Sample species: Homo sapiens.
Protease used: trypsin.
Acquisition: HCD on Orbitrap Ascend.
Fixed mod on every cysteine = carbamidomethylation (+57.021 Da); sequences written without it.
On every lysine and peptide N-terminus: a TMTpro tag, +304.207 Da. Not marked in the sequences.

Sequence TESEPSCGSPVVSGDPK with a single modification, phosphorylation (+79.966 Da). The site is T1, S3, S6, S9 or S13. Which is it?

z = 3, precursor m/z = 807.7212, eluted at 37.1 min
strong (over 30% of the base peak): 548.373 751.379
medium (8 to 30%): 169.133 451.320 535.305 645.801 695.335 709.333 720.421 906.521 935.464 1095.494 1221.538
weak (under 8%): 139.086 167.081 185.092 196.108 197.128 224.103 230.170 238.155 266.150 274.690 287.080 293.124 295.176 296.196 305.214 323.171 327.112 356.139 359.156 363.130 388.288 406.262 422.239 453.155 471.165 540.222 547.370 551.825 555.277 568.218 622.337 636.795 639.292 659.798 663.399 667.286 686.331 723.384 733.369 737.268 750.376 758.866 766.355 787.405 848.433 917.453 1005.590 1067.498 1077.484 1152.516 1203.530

A fit to b6 at 935.464, b7 at 1095.494 and b8 at 1152.516 is obtained with S9 and not with S6. The fragment evidence, y8^2+ at 551.825, y6 at 906.521 and y7 at 1005.590, agrees with S9 but not with S13. For b4 at 751.379, b6 at 935.464 and b7 at 1095.494, S9 gives a match and placement on S3 gives none. Site: S9. Peptide: TESEPSCGS[Phospho]PVVSGDPK.

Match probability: 99%
Interpreted peaks:
167.081: int. PS-H2O
169.133: int. PV-CO
185.092: int. PS
197.128: int. PV
274.690: y2^2+
296.196: int. PVV
305.214: tag ion
359.156: int. VSGD
406.262: b1
451.320: y1
535.305: b2
548.373: y2
551.825: y8^2+
555.277: int. PVVSGD
622.337: b3
663.399: y3
720.421: y4
723.384: a4
733.369: b4-H2O
751.379: b4
848.433: b5
906.521: y6
917.453: b6-H2O
935.464: b6
1005.590: y7
1067.498: a7
1077.484: b7-H2O
1095.494: b7
1152.516: b8
1221.538: b9-H3PO4